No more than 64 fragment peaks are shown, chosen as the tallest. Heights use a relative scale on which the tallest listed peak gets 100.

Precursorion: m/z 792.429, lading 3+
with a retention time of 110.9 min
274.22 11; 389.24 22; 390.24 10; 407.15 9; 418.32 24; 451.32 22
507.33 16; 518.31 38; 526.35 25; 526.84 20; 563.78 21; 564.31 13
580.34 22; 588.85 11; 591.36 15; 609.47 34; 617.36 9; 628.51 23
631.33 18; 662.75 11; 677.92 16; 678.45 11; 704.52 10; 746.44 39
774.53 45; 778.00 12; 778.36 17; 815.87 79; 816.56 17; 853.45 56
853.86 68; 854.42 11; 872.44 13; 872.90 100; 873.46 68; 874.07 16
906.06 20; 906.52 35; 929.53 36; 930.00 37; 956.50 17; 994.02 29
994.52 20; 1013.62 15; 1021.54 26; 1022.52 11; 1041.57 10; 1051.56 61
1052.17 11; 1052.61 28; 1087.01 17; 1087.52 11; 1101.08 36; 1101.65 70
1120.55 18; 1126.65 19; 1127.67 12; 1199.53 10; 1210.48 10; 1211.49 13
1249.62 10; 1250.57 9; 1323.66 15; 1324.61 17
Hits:
- [TMTpro]-LAQEPLGLEVDQFLEDVR, 99%
Chemical formula: C100[13C]7H172N24[15N]2O34; Calculated mass: 2374.2705 Da; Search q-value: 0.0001; Protein: Ribosome biogenesis protein NOP53 (NOP53, Q9NZM5); Protein positions: 51-68; Organism: Homo sapiens; Residues the ladder does not order: A2-Q3, P5-L6
Assignments: 274.22 = y2; 389.24 = y3; 518.31 = y4; 631.33 = y5; 778.36 = y6; 906.52 = y7; 1021.54 = y8; 1120.55 = y9; 1249.62 = y10; 815.87 = y14²⁺; 418.32 = b1; 617.36 = b3; 746.44 = b4; 956.50 = b6; 1013.62 = b7; 1126.65 = b8; 628.51 = b9²⁺; 677.92 = b10²⁺; 872.90 = b13²⁺; 930.00 = b14²⁺; 994.02 = b15²⁺; 1051.56 = b16²⁺; 1101.08 = b17²⁺; 1022.52 = y8 13C; 1127.67 = b8 13C; 1250.57 = y10 13C

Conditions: Taxonomy: Homo sapiens. Conditions of this sample: material: cultured cells; mixed conditions: mesothelioma patient-derived cell lines 7T, 8T, 13T and healthy primary control cells. Peptides were produced with trypsin as the protease. The peptide ions were fragmented by CID; the mass spectrometer was Orbitrap Fusion Lumos. Fragment masses are of low resolution, good to about 0.5 m/z.